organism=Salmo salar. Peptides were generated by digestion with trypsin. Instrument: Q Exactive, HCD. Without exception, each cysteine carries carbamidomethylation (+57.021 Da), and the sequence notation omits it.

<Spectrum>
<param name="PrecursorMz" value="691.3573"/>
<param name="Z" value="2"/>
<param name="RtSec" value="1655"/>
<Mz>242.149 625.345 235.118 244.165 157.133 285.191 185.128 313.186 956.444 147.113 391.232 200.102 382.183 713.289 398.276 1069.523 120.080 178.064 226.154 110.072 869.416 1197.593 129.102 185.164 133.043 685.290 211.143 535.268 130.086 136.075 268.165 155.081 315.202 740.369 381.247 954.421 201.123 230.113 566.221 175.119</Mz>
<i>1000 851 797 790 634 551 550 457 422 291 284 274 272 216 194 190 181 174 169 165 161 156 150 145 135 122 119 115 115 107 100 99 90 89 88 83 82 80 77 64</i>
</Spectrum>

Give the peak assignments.
y1: 147.113
y2: 244.165
y3: 391.232
y5: 625.345
y6: 740.369
y7: 869.416
y8: 956.444
y9: 1069.523
y9 2+: 535.268
y11: 1197.593
b2: 185.128
b3: 242.149
b4: 313.186
y1-H2O: 129.102
y1-NH3: 130.086
y2-H2O: 226.154
a2: 157.133
a4: 285.191
internal AGA: 200.102
internal LS: 201.123
internal PH: 235.118
internal PHF: 382.183
H immonium: 110.072
F immonium: 120.080

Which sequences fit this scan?
LAGALSEDPHFPK
ID confidence: confident
Alternative assignments: none in contention

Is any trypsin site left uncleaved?
None.

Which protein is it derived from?
Sulfhydryl oxidase (LOC106584316, A0A1S3PBL0), residues 494 to 506; the same sequence is also encoded elsewhere (other genes: 1).

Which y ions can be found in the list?
y1, y2, y3, y5, y6, y7, y8, y9 and y11.